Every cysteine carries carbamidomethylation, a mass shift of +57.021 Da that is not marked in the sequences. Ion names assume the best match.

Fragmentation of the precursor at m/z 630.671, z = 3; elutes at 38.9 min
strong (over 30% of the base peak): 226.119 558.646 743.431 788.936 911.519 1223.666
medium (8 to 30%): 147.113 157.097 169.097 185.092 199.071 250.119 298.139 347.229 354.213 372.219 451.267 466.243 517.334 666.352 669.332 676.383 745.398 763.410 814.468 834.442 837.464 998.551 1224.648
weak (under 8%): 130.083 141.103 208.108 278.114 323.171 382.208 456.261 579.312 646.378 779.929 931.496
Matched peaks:
y1	147.11
y3	347.23
y5	517.33
y6	646.38
y7	743.43
y7^2	372.22
y8	814.47
y9	911.52
y9^2	456.26
y10	998.55
y12	1223.67
y13^2	676.38
y15^2	788.94
y16^2	837.46
y16^3	558.65
y15-H2O^2	779.93
b2-H2O	199.07
int PA-CO	141.10
int SP-CO	157.10
int PA	169.10
int SP	185.09
int PQ	226.12
int APE	298.14
int PPQ	323.17
int PQK	354.21
int PPQK	451.27
int PQKPQS	666.35
ID: [Acetyl]-SSPPQKPQSPAPEAVSLK - secure, 99%
Modified residues: acetylation on the N-terminus; Bonds covered: 12 of 17; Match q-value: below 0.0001; Protein: Uncharacterized protein (SMACR_09998, A0A8S8ZAU1); Species: Sordaria macrospora; Measured neutral mass: 1888.991 Da; Stretches of unproven order: S1-S2, P4-Q5, P7-Q8, A14-V15, S16-L17

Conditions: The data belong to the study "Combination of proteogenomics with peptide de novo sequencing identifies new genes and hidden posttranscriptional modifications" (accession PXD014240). Organism of origin: Sordaria macrospora. Sample details: strain: R19027 (wild type); genotype: wild type; genome: PRJNA391581; material: mycelium; time: 7 days; medium: BMM liquid medium; method: trypsin digestion, pH 8. Proteins were cut into peptides with trypsin.